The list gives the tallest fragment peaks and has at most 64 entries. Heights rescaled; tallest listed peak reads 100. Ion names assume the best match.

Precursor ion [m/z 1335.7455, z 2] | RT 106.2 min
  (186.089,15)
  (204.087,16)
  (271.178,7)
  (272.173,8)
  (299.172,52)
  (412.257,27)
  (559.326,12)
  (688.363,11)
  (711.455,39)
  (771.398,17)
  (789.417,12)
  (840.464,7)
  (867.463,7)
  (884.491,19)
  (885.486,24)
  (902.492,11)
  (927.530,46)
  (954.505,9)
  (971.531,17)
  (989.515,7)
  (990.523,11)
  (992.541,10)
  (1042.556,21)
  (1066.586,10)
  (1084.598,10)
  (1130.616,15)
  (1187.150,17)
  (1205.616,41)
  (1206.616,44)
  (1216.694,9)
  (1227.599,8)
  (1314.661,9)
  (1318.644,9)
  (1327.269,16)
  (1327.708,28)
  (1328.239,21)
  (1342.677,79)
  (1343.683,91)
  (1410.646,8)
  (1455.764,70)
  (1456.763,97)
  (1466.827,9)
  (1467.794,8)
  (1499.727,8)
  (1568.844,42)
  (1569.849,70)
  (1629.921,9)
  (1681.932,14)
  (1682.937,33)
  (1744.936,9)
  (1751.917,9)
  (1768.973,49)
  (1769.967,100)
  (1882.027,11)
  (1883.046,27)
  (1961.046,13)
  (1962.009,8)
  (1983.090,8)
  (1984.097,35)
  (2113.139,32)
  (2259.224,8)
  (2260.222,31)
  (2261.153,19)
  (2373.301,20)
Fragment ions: {"y6": 711.455, "y8": 927.530, "y9": 1042.556, "y10": 1205.616, "y11": 1342.677, "y12": 1455.764, "y13": 1568.844, "y14": 1681.932, "y15": 1768.973, "y16": 1882.027, "y17": 1983.090, "y19": 2259.224, "b2": 186.089, "b3": 299.172, "b4": 412.257, "b5": 559.326, "b6": 688.363, "b7": 789.417, "b8": 902.492, "y15-NH3": 1751.917, "b7-H2O": 771.398, "b8-H2O": 884.491, "b8-NH3": 885.486, "b9-H2O": 971.531, "b10-H2O": 1084.598, "a3": 271.178, "y10 isotope": 1206.616, "y11 isotope": 1343.683, "y12 isotope": 1456.763, "y13 isotope": 1569.849, "y15 isotope": 1769.967}
Ranked matches:
1) NAILFETISLIIHYDSEPNLLVR, probability 0.90
Modifications: none
Formula: C123H196N30O36
Calculated monoisotopic mass: 2669.4429 Da
Precursor error: +12.6 ppm
Intensity explained: 69%
Protein's organism: Homo sapiens
Neutral mass: 2669.476 Da
Order not shown by the fragments: N1-A2, S16-E17, P18-R23

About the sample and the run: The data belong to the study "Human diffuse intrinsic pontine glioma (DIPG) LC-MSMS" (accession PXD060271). The sample was obtained from Homo sapiens. Digestion enzyme: trypsin. Precursors were fragmented using HCD; instrument: Q Exactive HF.